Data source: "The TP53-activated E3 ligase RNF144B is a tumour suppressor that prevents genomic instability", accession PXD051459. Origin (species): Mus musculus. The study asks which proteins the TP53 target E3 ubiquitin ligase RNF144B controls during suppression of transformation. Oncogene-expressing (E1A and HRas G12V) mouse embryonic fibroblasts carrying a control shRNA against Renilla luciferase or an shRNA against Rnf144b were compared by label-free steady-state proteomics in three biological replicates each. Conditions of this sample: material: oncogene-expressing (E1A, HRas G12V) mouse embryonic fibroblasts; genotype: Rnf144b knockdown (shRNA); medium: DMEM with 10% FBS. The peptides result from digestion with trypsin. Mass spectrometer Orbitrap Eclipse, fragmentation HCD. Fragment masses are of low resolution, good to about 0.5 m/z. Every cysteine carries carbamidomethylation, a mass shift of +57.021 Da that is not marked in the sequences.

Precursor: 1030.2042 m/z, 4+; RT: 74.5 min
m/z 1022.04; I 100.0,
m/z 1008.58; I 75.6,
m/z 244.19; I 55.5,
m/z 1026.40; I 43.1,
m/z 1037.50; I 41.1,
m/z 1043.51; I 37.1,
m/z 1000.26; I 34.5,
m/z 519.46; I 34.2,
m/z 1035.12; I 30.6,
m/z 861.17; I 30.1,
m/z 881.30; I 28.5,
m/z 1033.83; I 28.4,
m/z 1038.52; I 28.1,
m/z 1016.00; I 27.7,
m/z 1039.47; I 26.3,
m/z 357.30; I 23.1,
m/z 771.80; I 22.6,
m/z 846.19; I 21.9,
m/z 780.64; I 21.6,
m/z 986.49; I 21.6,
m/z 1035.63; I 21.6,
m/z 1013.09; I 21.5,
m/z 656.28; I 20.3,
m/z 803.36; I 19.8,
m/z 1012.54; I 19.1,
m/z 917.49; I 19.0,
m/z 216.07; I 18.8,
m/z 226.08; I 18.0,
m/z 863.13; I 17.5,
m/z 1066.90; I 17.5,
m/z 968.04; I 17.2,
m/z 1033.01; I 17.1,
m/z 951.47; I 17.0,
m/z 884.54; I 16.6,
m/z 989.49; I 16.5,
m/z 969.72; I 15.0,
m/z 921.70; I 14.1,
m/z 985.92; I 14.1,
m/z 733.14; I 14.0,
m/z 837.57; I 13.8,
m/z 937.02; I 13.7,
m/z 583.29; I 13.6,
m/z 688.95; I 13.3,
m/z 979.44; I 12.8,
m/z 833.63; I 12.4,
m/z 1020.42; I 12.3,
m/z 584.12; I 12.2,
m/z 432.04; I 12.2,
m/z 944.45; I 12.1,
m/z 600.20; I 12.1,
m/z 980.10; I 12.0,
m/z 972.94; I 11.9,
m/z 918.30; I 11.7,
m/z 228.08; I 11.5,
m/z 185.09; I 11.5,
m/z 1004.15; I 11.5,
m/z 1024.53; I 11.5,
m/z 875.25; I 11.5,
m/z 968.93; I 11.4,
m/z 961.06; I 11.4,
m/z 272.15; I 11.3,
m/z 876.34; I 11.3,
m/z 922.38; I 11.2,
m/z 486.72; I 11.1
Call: NELNEYTQYGHESPSHTSSEINSAYLESFFHSCPR [90%]
Chemical formula: C178H253N49O63S
Share of listed intensity explained: 22%
Bond coverage: 7 of 34
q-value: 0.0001
Source protein: Zinc finger CCCH-type antiviral protein 1 (Zc3hav1, Q3UPF5)
Protein positions: 703-737
Protein's organism: Mus musculus
Assignments: a2+ (216.07), b2-H2O+ (226.08), b2+ (244.19), y2+ (272.15), b3+ (357.30), y4+ or y8++ (519.46), b5-NH3+ (583.29), b5+ (600.20), y5+ (656.28), y6+ (803.36), y8+ (1037.50), y8+ isotope (1038.52)